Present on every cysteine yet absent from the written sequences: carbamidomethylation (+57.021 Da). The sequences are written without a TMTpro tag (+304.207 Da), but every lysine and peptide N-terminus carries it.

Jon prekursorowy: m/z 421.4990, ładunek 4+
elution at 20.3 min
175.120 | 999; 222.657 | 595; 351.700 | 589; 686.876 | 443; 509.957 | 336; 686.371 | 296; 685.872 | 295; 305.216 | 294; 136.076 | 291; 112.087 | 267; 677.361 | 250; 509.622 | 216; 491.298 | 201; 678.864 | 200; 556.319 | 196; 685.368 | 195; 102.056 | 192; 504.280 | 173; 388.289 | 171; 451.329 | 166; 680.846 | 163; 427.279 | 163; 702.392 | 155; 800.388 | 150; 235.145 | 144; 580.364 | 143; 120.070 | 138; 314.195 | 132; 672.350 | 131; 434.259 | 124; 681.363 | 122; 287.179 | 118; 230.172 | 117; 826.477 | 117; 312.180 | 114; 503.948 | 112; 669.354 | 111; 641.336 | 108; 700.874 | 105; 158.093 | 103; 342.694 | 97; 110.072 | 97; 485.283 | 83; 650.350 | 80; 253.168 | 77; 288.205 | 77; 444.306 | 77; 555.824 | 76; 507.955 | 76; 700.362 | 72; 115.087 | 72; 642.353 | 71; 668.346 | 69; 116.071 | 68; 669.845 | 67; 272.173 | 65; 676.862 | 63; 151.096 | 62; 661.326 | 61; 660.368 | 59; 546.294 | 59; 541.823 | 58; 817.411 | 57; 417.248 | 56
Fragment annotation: y1 = 175.120; y3 = 444.306; y3²⁺ = 222.657; y4²⁺ = 287.179; y5 = 702.392; y5²⁺ = 351.700; y7³⁺ = 417.248; b1 = 434.259; b3²⁺ = 491.298; b4²⁺ = 555.824; y1-NH3 = 158.093; y2-NH3 = 314.195; y3-NH3 = 427.279; y4-NH3 = 556.319; y5-NH3 = 685.368; y5-H2O²⁺ = 342.694; y6-NH3 = 800.388; E immonium = 102.056; R-NH3 immonium = 112.087; whole tag = 305.216
Peptide: EKDEELRR, firm
Modifications: only the fixed ones
Theoretical neutral mass: 1681.9608 Da
Matched intensity: 45%
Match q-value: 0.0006

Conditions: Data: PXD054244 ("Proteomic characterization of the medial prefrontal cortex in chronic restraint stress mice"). Sampled organism(s): Mus musculus. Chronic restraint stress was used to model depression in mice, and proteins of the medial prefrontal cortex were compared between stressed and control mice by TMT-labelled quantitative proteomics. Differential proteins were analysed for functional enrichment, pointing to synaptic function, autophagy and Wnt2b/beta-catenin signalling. The enzyme used for digestion was trypsin. The mass spectrometer was Orbitrap Fusion Lumos.